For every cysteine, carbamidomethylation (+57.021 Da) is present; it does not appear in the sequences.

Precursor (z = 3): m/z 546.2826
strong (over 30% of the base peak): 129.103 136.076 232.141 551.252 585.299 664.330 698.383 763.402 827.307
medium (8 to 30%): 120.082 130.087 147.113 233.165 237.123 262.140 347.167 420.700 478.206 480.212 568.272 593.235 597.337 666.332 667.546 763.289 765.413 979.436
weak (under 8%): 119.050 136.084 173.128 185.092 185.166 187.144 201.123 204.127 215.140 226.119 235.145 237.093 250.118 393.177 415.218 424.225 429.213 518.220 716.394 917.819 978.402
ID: KKDPQNYVIASMDK
P(correct): 0.99
Modified residues: none
Chemical formula: C71H117N19O23S
Precursor error: -1.9 ppm
Intensity explained: 49%
Cleavages seen: 10 of 13
Taxon: Helicobacter pylori
Stretches of unproven order: D3-P4, N6-Y7
Assignments:
m/z 664.330: y6
m/z 551.252: y5
m/z 136.076: imm Y
m/z 763.402: y7
m/z 129.103: b2++
m/z 147.113: y1
m/z 480.212: y4
m/z 262.140: y2
m/z 597.337: b5
m/z 130.087: y1-NH3
m/z 393.177: y3
m/z 235.145: b4++
m/z 226.119: int. PQ
m/z 429.213: b7-NH3++

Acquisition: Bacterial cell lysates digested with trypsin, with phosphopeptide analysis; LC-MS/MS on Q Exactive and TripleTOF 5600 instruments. Recorded for this sample: organism: Helicobacter pylori. The proteins had been digested by trypsin.